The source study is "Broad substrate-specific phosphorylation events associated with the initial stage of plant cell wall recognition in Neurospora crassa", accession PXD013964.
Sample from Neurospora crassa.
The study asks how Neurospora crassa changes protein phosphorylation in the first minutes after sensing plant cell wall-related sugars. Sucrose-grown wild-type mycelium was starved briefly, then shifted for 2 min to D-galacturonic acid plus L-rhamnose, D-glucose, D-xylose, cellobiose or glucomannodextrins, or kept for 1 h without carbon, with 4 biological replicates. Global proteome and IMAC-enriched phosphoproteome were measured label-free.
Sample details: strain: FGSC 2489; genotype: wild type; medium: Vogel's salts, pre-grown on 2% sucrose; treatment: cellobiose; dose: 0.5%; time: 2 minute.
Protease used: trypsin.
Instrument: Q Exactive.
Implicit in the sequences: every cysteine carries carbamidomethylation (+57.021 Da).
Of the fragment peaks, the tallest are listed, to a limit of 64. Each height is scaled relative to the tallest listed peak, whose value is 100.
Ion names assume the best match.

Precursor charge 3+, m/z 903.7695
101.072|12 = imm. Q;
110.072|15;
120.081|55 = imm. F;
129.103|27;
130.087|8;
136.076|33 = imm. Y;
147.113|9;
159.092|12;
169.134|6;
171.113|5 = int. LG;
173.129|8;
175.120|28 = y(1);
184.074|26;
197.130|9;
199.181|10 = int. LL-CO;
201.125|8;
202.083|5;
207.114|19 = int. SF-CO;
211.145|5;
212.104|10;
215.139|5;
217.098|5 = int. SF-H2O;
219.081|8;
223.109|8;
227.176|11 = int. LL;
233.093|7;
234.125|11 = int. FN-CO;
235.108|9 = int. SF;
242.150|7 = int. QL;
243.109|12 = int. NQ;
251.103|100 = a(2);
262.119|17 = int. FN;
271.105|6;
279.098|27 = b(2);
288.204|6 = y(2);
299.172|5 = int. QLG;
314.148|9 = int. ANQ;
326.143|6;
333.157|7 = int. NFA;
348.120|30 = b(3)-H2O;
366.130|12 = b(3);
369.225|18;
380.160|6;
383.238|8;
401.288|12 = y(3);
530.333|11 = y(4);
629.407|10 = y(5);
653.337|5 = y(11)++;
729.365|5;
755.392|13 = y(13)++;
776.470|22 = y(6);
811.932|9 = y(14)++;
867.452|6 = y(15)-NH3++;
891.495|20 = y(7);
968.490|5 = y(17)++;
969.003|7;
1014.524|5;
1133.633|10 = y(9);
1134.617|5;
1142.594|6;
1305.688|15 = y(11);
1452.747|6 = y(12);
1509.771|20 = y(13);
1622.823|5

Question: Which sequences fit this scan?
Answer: DYSFNFANQLGFGDNKDFVELLR
Posterior probability: 0.99